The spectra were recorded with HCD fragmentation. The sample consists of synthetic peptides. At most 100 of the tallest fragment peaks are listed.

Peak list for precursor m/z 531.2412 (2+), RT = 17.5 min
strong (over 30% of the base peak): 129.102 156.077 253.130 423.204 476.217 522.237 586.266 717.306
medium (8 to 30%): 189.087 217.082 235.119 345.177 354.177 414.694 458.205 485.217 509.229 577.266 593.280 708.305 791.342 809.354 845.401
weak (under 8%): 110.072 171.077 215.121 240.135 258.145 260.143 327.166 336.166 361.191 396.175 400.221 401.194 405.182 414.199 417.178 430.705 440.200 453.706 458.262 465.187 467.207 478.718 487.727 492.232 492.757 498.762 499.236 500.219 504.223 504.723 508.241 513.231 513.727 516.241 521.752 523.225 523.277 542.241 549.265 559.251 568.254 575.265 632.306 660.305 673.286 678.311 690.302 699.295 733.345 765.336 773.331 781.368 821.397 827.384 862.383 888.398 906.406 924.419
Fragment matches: 156.077 is y1; 253.130 is y2; 354.177 is y3; 485.217 is y4; 586.266 is y5; 717.306 is y6; 845.401 is y7; 423.204 is y7(2+); 487.727 is y8(2+); 217.082 is b2; 345.177 is b3; 476.217 is b4; 577.266 is b5; 708.305 is b6; 809.354 is b7; 405.182 is b7(2+); 906.406 is b8; 453.706 is b8(2+); 235.119 is y2-H2O; 336.166 is y3-H2O; 467.207 is y4-H2O; 568.254 is y5-H2O; 699.295 is y6-H2O; 827.384 is y7-H2O; 414.199 is y7-H2O(2+); 414.694 is y7-NH3(2+); 478.718 is y8-H2O(2+); 327.166 is b3-H2O; 458.205 is b4-H2O; 559.251 is b5-H2O; 791.342 is b7-H2O; 396.175 is b7-H2O(2+); 888.398 is b8-H2O; 189.087 is a2; 522.237 is precursor-H2O(2+); 240.135 is internal-EK-H2O; 258.145 is internal-EK; 260.143 is internal-KM; 361.191 is internal-KMT; 465.187 is internal-MTMT; 492.232 is internal-KMTM; 110.072 is imm(H)
Matches:
* SEKMTMTPH [near certain, 99%]
Chemical formula: C43H72N12O15S2 | Calculated mass: 1060.4682 Da | Precursor mass error: -0.3 ppm | Backbone bonds with an ion: 8 of 8 | Observed mass: 1060.468 Da | Order not shown by the fragments: none